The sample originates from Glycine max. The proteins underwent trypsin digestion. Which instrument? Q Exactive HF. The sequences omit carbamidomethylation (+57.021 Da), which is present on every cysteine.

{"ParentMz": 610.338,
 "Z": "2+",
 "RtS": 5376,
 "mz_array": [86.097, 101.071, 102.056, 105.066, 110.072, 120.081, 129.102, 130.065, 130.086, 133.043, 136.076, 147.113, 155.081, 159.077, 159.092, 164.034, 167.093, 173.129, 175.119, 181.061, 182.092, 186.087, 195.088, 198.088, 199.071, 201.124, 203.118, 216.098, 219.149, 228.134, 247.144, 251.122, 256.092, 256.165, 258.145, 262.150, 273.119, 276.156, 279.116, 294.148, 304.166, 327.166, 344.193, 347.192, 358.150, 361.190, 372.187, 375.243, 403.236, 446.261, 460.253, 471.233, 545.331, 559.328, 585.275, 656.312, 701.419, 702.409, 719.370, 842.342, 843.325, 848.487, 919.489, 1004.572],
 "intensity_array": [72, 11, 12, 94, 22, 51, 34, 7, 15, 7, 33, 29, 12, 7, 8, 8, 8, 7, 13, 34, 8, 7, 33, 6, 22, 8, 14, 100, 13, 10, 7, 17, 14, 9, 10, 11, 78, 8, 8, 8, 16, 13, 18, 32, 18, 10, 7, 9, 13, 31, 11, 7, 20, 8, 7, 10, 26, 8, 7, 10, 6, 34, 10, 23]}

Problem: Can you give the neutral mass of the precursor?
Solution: 1218.661 Da, calculated as (m/z − 1.00728) × 2.

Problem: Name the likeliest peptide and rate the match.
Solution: SQGVFGVVVAEK - 0.99

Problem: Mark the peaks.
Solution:
101.071: Q immonium
102.056: E immonium
120.081: F immonium
129.102: y1-H2O
130.086: y1-NH3
147.113: y1
186.087: int(QG)
198.088: b2-H2O
199.071: b2-NH3
216.098: b2
219.149: int(VF-CO)
247.144: int(VF)
256.092: b3-NH3
256.165: int(GVV)
258.145: y2-H2O
273.119: b3
276.156: y2
304.166: int(GVF)
344.193: a4
347.192: y3
361.190: int(GVFG)
372.187: b4
403.236: int(VFGV)
446.261: y4
545.331: y5
701.419: y7
848.487: y8
1004.572: y10

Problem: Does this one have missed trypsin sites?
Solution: It has none.